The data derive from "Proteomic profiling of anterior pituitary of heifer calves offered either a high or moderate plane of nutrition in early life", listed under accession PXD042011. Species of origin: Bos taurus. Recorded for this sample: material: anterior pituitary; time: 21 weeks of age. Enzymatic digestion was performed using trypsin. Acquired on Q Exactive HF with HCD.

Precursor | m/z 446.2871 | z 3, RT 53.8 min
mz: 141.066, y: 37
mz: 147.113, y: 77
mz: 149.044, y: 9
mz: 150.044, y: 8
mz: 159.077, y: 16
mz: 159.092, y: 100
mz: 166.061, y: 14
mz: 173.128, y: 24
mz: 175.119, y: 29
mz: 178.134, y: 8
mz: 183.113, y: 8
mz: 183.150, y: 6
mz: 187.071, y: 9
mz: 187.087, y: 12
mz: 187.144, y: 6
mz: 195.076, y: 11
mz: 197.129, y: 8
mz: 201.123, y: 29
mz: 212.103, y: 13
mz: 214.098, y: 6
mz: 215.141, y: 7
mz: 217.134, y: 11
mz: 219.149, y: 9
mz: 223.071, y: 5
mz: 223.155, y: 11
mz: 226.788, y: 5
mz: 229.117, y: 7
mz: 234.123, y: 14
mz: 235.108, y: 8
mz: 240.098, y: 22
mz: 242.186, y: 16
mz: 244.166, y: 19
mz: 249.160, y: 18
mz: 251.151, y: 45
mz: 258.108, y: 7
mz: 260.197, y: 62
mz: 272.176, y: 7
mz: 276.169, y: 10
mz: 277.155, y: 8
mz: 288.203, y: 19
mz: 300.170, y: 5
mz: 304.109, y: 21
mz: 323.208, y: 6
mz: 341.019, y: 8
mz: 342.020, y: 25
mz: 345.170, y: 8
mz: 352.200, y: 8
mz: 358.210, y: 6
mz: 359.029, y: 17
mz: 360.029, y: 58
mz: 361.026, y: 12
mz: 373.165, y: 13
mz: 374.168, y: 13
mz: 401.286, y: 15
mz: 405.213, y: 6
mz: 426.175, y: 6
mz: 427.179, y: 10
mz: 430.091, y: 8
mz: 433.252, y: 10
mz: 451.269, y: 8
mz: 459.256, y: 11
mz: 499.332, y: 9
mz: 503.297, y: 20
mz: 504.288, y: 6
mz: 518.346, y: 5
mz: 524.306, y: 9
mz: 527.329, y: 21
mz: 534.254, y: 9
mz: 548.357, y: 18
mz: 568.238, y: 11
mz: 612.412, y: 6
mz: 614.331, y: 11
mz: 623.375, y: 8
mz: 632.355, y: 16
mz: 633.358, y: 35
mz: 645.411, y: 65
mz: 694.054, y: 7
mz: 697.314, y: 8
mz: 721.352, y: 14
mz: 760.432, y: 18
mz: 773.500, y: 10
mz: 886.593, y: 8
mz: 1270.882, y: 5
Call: LHTVLKPFLLR [very strong]
Modified residues: none
Intensity explained: 20%
Bonds covered: 9 of 10
From protein: SWI/SNF related, matrix associated, actin dependent regulator of chromatin, subfamily a, member 1 (SMARCA1, A0AAA9T5D6)
Residues: 443-453
Observed mass: 1335.839 Da
Residues the ladder does not order: L1-H2
What each peak is: {"y5": 645.411, "b2": 251.151, "y1": 175.119, "y2": 288.203, "y4": 548.357, "y3": 401.286, "a2": 223.155, "b4-H2O(2+)": 217.134, "b4-H2O": 433.252, "y6": 773.500, "b3": 352.200, "y7": 886.593, "b4": 451.269, "y5(2+)": 323.208}
Likely co-fragmented peptide: RISGLIYEETR, charge 3, m/z 446.25; its peaks: y2 276.169, y3 405.213, b5 527.329, y4 534.254, y5 697.314